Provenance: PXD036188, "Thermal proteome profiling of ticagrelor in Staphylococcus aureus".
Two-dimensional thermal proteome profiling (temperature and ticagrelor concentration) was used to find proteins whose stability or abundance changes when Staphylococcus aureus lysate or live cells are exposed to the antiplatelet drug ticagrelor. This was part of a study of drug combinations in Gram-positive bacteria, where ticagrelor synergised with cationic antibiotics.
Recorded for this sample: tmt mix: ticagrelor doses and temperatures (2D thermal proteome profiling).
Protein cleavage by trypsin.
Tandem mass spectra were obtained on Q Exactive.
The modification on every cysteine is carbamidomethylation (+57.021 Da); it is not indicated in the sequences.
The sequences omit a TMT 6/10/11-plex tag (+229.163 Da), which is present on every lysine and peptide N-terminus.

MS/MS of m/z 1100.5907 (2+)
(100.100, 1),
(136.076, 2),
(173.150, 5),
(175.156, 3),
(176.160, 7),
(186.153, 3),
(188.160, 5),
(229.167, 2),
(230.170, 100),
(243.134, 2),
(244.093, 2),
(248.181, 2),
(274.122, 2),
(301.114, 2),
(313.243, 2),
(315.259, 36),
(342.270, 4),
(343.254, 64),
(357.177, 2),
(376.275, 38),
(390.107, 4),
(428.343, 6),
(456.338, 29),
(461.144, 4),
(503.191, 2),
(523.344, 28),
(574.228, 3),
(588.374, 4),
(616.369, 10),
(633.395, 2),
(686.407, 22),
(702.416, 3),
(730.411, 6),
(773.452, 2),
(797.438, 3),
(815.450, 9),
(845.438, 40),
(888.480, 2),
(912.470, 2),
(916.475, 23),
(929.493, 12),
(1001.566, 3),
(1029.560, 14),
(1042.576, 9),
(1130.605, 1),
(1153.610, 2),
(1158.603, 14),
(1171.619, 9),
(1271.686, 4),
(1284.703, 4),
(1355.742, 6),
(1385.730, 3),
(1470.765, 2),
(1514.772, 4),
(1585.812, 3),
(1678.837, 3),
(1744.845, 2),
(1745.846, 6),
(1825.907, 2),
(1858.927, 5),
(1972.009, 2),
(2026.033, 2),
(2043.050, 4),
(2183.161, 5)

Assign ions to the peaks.
y1 +K 376.28; y2 +F 523.34; y3 +Y 686.41; y4 +E 815.45; y5 +N 929.49; y6 +L 1042.58; y7 +E 1171.62; y8 +I 1284.70; y9 +A 1355.74; y10 +D 1470.77; y12 +CN 1744.85; b1 +I 343.25; b2 +I 456.34; b3 +C 616.37; b4 +N 730.41; b5 +D 845.44; b6 +A 916.48; b7 +I 1029.56; b8 +E 1158.60; b9 +L 1271.69; b10 +N 1385.73; b11 +E 1514.77; y4-H2O 797.44; y5-NH3 912.47; y7-H2O 1153.61; a1 315.26; a2 428.34; a3 588.37; a4 702.42; a6 888.48; a7 1001.57; a8 1130.61; int(IE) 243.13; int(NE) 244.09; int(IC) 274.12; int(NDA) 301.11; int(ELN) 357.18; int(CND) 390.11; int(CNDA) 461.14; int(ICND) 503.19; imm Y 136.08; intact tag 230.17

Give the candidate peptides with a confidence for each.
IICNDAIELNEYFK (99%)

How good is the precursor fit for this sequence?
That is an error of +0.8 ppm, since the calculated m/z is 1100.5898.